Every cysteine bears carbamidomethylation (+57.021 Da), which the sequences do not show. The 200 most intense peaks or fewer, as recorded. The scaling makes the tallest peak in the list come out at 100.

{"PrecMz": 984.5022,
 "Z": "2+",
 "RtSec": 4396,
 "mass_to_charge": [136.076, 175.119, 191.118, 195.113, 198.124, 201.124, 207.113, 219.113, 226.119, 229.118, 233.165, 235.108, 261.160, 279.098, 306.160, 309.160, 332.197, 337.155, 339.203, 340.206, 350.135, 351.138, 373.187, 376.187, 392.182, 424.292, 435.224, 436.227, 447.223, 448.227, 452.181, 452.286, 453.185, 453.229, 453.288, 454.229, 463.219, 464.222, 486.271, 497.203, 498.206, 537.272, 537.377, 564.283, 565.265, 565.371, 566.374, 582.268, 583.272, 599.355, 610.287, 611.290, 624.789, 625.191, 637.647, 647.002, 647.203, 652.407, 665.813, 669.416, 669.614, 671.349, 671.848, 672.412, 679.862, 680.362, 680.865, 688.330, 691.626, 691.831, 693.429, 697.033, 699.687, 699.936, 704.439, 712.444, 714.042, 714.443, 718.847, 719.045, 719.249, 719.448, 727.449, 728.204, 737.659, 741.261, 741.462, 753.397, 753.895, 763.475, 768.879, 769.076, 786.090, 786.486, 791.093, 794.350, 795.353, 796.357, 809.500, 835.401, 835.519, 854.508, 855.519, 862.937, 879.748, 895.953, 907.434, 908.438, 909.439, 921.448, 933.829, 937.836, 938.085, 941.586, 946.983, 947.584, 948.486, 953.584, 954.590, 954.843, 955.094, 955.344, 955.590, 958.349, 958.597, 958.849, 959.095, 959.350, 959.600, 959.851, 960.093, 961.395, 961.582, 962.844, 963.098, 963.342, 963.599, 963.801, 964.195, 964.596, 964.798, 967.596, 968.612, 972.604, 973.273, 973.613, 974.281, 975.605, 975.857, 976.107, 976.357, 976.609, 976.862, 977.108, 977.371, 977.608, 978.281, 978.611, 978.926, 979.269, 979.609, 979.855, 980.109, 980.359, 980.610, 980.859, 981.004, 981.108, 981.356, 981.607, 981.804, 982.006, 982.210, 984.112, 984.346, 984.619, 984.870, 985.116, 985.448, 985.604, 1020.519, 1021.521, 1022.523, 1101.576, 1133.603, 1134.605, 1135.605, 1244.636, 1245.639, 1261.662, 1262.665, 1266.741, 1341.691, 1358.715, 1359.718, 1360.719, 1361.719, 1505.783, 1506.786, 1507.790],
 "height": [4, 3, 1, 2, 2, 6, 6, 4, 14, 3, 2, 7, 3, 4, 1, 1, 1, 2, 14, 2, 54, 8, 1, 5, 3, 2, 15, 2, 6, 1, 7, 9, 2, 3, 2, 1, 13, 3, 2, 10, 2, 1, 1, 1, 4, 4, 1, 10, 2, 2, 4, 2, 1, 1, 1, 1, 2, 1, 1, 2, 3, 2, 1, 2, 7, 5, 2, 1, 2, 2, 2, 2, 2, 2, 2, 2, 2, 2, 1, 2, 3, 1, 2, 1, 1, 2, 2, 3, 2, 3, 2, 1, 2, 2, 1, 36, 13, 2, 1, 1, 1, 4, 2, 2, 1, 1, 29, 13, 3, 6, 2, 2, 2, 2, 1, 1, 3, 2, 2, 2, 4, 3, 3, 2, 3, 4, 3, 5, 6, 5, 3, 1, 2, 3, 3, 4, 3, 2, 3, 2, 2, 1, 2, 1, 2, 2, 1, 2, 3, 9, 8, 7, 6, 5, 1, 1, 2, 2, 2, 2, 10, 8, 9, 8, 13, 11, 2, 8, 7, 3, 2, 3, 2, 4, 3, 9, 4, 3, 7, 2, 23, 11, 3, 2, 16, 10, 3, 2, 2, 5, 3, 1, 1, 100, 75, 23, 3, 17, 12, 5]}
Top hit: AYDIFPQLILPDEFMR (0.99)
Modified residues: none
Theoretical neutral mass: 1966.9863 Da
Mass error: +1.8 ppm
Matched intensity: 62%
Protein: Ribonucleoside-diphosphate reductase subunit alpha (nrdA, P74240)
Peaks accounted for: 175.12 -> y1, 306.16 -> y2, 453.23 -> y3, 582.27 -> y4, 794.35 -> y6, 907.43 -> y7, 1020.52 -> y8, 1133.60 -> y9, 1261.66 -> y10, 1358.72 -> y11, 679.86 -> y11 2+, 1505.78 -> y12, 753.40 -> y12 2+, 235.11 -> b2, 350.14 -> b3, 463.22 -> b4, 610.29 -> b5, 835.40 -> b7, 948.49 -> b8, 1244.64 -> y10-NH3, 1341.69 -> y11-NH3, 671.35 -> y11-NH3 2+, 207.11 -> a2, 435.22 -> a4, 198.12 -> internal-PQ-CO, 201.12 -> internal-DI-CO, 226.12 -> internal-PQ, 229.12 -> internal-DI, 233.17 -> internal-IF-CO, 261.16 -> internal-IF, 279.10 -> internal-YD, 339.20 -> internal-PQL, 373.19 -> internal-FPQ, 376.19 -> internal-DIF, 392.18 -> internal-YDI, 452.29 -> internal-PQLI, 486.27 -> internal-IFPQ, 565.37 -> internal-PQLIL, 136.08 -> imm Y, 340.21 -> internal-PQL isotope, 351.14 -> b3 isotope, 436.23 -> a4 isotope, 453.29 -> internal-PQLI isotope, 454.23 -> y3 isotope, 464.22 -> b4 isotope, 566.37 -> internal-PQLIL isotope, 583.27 -> y4 isotope, 611.29 -> b5 isotope, 671.85 -> y11-NH3 2+ isotope, 680.36 -> y11 2+ isotope, 680.87 -> y11 2+ 2nd isotope, 753.90 -> y12 2+ isotope, 795.35 -> y6 isotope, 796.36 -> y6 2nd isotope, 908.44 -> y7 isotope, 909.44 -> y7 2nd isotope, 1021.52 -> y8 isotope, 1022.52 -> y8 2nd isotope, 1134.61 -> y9 isotope, 1135.61 -> y9 2nd isotope, 1245.64 -> y10-NH3 isotope, 1262.67 -> y10 isotope, 1359.72 -> y11 isotope, 1360.72 -> y11 2nd isotope, 1361.72 -> y11 3rd isotope, 1506.79 -> y12 isotope, 1507.79 -> y12 2nd isotope

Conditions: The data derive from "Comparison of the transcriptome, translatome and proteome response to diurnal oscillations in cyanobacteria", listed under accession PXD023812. The specimen is from Synechocystis sp. PCC 6803 substr. GT-I. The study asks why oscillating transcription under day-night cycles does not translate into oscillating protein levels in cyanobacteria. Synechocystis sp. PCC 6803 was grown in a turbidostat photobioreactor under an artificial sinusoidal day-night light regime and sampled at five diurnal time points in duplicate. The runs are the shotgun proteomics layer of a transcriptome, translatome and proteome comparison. Sample details: strain: PCC 6803 substrain GT-I; material: cells; medium: BG-11; setting: turbidostat photobioreactor, artificial day-night light regime, 7% CO2. Digestion protease: trypsin. The measurements used Q Exactive HF as the mass spectrometer and HCD for fragmentation.